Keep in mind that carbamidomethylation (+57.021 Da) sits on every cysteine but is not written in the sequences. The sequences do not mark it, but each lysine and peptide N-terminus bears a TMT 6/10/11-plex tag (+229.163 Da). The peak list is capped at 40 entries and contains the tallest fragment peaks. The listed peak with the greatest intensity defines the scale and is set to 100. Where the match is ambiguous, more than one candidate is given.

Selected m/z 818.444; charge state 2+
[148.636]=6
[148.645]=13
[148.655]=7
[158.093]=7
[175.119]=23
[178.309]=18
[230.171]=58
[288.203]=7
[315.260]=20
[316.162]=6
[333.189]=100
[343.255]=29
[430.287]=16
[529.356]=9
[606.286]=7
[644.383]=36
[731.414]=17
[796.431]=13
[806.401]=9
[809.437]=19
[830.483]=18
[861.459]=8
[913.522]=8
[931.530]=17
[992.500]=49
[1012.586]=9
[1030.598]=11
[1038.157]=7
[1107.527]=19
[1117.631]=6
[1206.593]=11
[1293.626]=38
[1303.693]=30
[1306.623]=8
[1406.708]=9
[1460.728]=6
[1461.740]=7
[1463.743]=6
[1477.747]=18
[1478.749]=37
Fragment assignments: 175.12 y_1 +R | 333.19 y_3 +GT | 606.29 y_6 +SAD | 806.40 y_8 +TV | 992.50 y_10 +SV | 1107.53 y_11 +D | 1206.59 y_12 +V | 1293.63 y_13 +S | 343.26 b_1 +L | 430.29 b_2 +S | 529.36 b_3 +V | 644.38 b_4 +D | 731.41 b_5 +S | 830.48 b_6 +V | 931.53 b_7 +T | 1030.60 b_8 +V | 1117.63 b_9 +S | 1303.69 b_11 +AD | 158.09 y_1-NH3 | 316.16 y_3-NH3 | 913.52 b_7-H2O | 1012.59 b_8-H2O | 315.26 a_1 | 809.44 precursor-H2O++ | 230.17 cleaved tag
Possible peptides:
#1 LSVDSVTVSADGTR [very high, 99%]
Mods: only the fixed ones
Backbone bonds with an ion: 11 of 13
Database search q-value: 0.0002
Order not fixed by the main ion series: A10-D11, G12-T13

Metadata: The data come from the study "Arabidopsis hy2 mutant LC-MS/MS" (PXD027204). Origin (species): Arabidopsis thaliana. Experimental condition: strain: Col-4; material: seedlings; genotype: wild type; medium: half-strength Murashige and Skoog, 1% sucrose, agar; fraction: 5. Proteins were cut into peptides with trypsin. Data were collected with HCD fragmentation on Orbitrap Fusion Lumos.